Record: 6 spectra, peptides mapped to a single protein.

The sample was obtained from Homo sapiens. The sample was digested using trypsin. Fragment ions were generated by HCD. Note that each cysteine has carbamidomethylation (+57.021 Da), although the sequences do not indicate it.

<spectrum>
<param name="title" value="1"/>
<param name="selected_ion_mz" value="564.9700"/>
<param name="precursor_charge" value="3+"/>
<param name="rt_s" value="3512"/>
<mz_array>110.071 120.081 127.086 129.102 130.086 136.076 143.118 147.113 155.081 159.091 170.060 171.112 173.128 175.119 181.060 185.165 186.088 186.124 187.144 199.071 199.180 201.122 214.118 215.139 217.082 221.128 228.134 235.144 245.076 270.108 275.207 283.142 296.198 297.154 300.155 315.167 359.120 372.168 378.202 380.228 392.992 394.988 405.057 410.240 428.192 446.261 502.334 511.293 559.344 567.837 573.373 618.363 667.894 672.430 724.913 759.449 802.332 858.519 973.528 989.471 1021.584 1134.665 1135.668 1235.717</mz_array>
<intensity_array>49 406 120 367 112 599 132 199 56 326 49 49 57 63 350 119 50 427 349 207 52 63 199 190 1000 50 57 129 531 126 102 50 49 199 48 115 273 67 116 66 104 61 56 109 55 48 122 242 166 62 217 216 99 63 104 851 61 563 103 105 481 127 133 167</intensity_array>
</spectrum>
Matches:
  DENVTLYVWANLKK 99%
Assigned peaks: 129.10 [y1-H2O+]; 130.09 [y1-NH3+]; 136.08 [imm(Y)]; 147.11 [y1+]; 159.09 [imm(W)]; 173.13 [int(VT-CO)]; 186.09 [int(AN)]; 186.12 [int(NV-CO)]; 187.14 [int(TL-CO)]; 201.12 [int(VT)]; 214.12 [int(NV)]; 215.14 [int(TL)]; 217.08 [a2+]; 228.13 [int(NL)]; 245.08 [b2+]; 275.21 [y2+]; 297.15 [int(NVT-H2O)]; 315.17 [int(NVT)]; 359.12 [b3+]; 372.17 [int(WAN)]; 378.20 [int(TLY)]; 380.23 [y6++]; 502.33 [y4+]; 511.29 [y8++]; 567.84 [y9++]; 573.37 [y5+]; 618.36 [y10++]; 667.89 [y11++]; 724.91 [y12++]; 759.45 [y6+]; 858.52 [y7+]; 1021.58 [y8+]; 1134.67 [y9+]; 1135.67 [y9+ isotope]; 1235.72 [y10+]

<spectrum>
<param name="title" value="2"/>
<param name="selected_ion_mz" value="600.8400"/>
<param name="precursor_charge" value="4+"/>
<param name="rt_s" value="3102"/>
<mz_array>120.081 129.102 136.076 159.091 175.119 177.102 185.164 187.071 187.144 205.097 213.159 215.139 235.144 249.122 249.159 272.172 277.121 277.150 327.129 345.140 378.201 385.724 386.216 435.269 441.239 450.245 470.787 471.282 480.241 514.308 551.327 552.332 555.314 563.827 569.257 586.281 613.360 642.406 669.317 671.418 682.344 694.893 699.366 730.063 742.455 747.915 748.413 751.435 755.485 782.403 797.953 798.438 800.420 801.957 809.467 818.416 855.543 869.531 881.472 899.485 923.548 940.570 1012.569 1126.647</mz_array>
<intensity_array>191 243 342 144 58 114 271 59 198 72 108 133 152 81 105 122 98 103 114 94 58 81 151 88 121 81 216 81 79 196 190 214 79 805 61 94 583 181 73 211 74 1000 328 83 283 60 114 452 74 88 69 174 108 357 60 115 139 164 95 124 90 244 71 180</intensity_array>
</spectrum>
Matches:
  VIKDENVTLYVWANLKKNPR 99%
Assigned peaks: 136.08 [imm(Y)]; 159.09 [imm(W)]; 175.12 [y1+]; 185.16 [a2+]; 187.14 [int(TL-CO)]; 213.16 [b2+]; 215.14 [int(TL)]; 272.17 [y2+]; 378.20 [int(TLY)]; 386.22 [y3+]; 435.27 [y7++]; 441.24 [b8-H2O++]; 450.25 [b8++]; 470.79 [y8++]; 514.31 [y4+]; 555.31 [y9-NH3++]; 563.83 [y9++]; 613.36 [y10++]; 642.41 [y5+]; 682.34 [b6-NH3+]; 694.89 [y11++]; 699.37 [b6+]; 730.06 [y18+++]; 751.44 [y12++]; 755.49 [y6+]; 798.44 [b7+]; 801.96 [y13++]; 869.53 [y7+]; 881.47 [b8-H2O+]; 899.49 [b8+]; 923.55 [y8-NH3+]; 940.57 [y8+]; 1012.57 [b9+]; 1126.65 [y9+]

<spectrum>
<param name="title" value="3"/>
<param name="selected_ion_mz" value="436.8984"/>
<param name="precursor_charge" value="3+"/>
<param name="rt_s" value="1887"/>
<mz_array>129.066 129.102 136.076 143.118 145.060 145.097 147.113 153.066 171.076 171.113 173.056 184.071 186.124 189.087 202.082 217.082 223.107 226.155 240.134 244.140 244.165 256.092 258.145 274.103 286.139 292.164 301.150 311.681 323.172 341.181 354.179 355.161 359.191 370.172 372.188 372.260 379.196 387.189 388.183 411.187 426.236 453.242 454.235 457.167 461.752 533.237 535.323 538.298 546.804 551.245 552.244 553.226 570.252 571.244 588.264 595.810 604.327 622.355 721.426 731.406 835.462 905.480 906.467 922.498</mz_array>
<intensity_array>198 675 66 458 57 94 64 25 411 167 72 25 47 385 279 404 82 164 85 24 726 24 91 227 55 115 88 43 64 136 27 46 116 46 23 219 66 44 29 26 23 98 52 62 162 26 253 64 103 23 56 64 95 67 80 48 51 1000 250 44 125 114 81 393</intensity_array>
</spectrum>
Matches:
  TDGISNVSYKPK 99%
Assigned peaks: 129.10 [y1-H2O+]; 136.08 [imm(Y)]; 143.12 [int(GI-CO)]; 145.06 [int(DG-CO)]; 147.11 [y1+]; 171.11 [int(GI)]; 173.06 [int(DG)]; 184.07 [int(SN-H2O)]; 189.09 [a2+]; 202.08 [int(SN)]; 217.08 [b2+]; 226.16 [y2-H2O+]; 240.13 [int(GIS-H2O)]; 244.17 [y2+]; 256.09 [b3-H2O+]; 258.15 [int(GIS)]; 274.10 [b3+]; 286.14 [int(DGI)]; 292.16 [int(YK)]; 301.15 [int(SNV)]; 311.68 [y5++]; 359.19 [a4+]; 372.19 [int(GISN)]; 372.26 [y3+]; 379.20 [int(SYK)]; 387.19 [b4+]; 388.18 [int(SNVS)]; 453.24 [y8-NH3++]; 461.75 [y8++]; 535.32 [y4+]; 538.30 [y10-NH3++]; 546.80 [y10++]; 570.25 [b6-H2O+]; 588.26 [b6+]; 595.81 [y11-NH3++]; 622.36 [y5+]; 721.43 [y6+]; 835.46 [y7+]; 922.50 [y8+]

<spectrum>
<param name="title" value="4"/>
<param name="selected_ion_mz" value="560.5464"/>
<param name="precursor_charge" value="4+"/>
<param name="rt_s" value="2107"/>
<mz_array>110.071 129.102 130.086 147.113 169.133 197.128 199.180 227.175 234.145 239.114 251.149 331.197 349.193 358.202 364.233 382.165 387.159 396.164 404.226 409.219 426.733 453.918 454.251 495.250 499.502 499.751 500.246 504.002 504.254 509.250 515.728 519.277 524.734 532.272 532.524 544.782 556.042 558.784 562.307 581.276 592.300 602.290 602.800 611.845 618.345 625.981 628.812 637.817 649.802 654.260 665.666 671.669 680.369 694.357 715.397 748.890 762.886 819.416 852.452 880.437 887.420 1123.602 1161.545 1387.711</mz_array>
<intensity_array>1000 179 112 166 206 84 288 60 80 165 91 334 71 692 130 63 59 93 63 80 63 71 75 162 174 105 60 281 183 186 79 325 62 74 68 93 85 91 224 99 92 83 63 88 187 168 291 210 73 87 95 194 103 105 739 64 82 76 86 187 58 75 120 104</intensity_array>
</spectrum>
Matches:
  LLHTHYDHVSALHPVSTPSK 99%
Assigned peaks: 110.07 [imm(H)]; 129.10 [y1-H2O+]; 130.09 [y1-NH3+]; 147.11 [y1+]; 169.13 [int(PV-CO)]; 197.13 [int(PV)]; 199.18 [a2+]; 227.18 [b2+]; 234.15 [y2+]; 239.11 [int(HT)]; 251.15 [int(LH)]; 331.20 [y3+]; 349.19 [y7-H2O++]; 358.20 [y7++]; 364.23 [b3+]; 409.22 [int(SALH)]; 426.73 [y8++]; 453.92 [y13+++]; 454.25 [y13+++ isotope]; 500.25 [b8-H2O++]; 504.00 [y18++++]; 504.25 [y18++++ isotope]; 509.25 [b8++]; 519.28 [y5+]; 532.27 [y19++++]; 532.52 [y19++++ isotope]; 556.04 [prec-H2O++++]; 558.78 [b9++]; 562.31 [y11++]; 592.30 [y16+++]; 611.85 [y12++]; 618.35 [y6+]; 625.98 [y17+++]; 628.81 [b11-H2O++]; 637.82 [b11++]; 671.67 [y18+++]; 680.37 [y13++]; 694.36 [b12++]; 715.40 [y7+]; 762.89 [b13++]; 819.42 [y15++]; 852.45 [y8+]; 880.44 [b7+]; 1123.60 [y11+]; 1387.71 [b12+]

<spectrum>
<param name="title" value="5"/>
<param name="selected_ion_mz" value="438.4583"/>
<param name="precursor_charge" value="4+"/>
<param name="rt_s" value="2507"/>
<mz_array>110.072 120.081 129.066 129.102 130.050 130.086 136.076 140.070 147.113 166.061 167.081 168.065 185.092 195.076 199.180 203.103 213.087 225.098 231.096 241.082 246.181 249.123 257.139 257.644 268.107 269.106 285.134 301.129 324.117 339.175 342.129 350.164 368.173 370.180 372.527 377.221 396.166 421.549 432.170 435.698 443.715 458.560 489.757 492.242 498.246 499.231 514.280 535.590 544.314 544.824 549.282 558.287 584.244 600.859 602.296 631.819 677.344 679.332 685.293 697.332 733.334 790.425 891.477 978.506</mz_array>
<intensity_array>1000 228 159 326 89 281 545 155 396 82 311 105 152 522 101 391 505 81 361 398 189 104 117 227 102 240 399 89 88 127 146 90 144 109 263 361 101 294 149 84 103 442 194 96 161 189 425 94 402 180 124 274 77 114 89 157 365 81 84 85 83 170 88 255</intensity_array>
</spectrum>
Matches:
  EETEFHSTLYHMVK 99%
Assigned peaks: 110.07 [imm(H)]; 120.08 [imm(F)]; 129.10 [y1-H2O+]; 130.09 [y1-NH3+]; 136.08 [imm(Y)]; 147.11 [y1+]; 225.10 [int(HS)]; 231.10 [a2+]; 241.08 [b2-H2O+]; 246.18 [y2+]; 257.14 [int(FH-CO)]; 257.64 [y4++]; 269.11 [int(HM)]; 285.13 [int(FH)]; 301.13 [int(YH)]; 339.18 [y5++]; 342.13 [b3-H2O+]; 368.17 [int(HMV)]; 372.53 [y9+++]; 377.22 [y3+]; 421.55 [y10+++]; 432.17 [int(YHM)]; 489.76 [y8++]; 498.25 [y12+++]; 514.28 [y4+]; 549.28 [y9-H2O++]; 558.29 [y9++]; 631.82 [y10++]; 677.34 [y5+]; 790.43 [y6+]; 891.48 [y7+]; 978.51 [y8+]

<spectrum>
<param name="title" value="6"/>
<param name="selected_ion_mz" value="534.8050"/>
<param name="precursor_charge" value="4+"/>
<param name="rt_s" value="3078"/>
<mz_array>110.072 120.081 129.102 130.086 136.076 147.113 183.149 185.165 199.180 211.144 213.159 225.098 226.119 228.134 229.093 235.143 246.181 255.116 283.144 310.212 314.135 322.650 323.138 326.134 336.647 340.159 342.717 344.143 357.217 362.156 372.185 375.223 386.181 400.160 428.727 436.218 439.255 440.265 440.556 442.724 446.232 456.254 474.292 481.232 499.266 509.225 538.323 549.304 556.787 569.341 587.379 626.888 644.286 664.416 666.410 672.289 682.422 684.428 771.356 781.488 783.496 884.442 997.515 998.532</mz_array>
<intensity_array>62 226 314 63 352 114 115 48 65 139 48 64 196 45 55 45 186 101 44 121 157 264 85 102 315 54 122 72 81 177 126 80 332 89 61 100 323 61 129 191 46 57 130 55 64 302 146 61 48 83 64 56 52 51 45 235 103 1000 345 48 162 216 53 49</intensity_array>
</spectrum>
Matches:
  HSHFYVIINNKVPLVEVK 99%
Assigned peaks: 110.07 [imm(H)]; 120.08 [imm(F)]; 129.10 [y1-H2O+]; 130.09 [y1-NH3+]; 136.08 [imm(Y)]; 147.11 [y1+]; 183.15 [int(PL-CO)]; 185.17 [int(VI-CO)]; 211.14 [int(PL)]; 213.16 [int(VI)]; 225.10 [b2+]; 228.13 [int(IN)]; 229.09 [int(NN)]; 246.18 [y2+]; 255.12 [b4++]; 310.21 [int(VPL)]; 336.65 [b5++]; 342.72 [y6++]; 344.14 [b3-H2O+]; 357.22 [y3-H2O+]; 362.16 [b3+]; 375.22 [y3+]; 386.18 [b6++]; 439.26 [int(PLVE)]; 442.72 [b7++]; 456.25 [int(NNKV)]; 474.29 [y4+]; 481.23 [a4+]; 499.27 [b8++]; 509.23 [b4+]; 538.32 [int(PLVEV)]; 587.38 [y5+]; 626.89 [y11++]; 672.29 [b5+]; 684.43 [y6+]; 771.36 [b6+]; 783.50 [y7+]; 884.44 [b7+]; 997.52 [b8+]

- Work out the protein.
  Dynein axonemal intermediate chain 7 (DNAI7, Q6TDU7).

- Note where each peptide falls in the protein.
  VIKDENVTLYVWANLKKNPR (205-224), DENVTLYVWANLKK (208-221), LLHTHYDHVSALHPVSTPSK (252-271), TDGISNVSYKPK (465-476), HSHFYVIINNKVPLVEVK (577-594), EETEFHSTLYHMVK (668-681).

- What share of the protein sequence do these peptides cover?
  Coverage by residue: 84 of 716 (12%).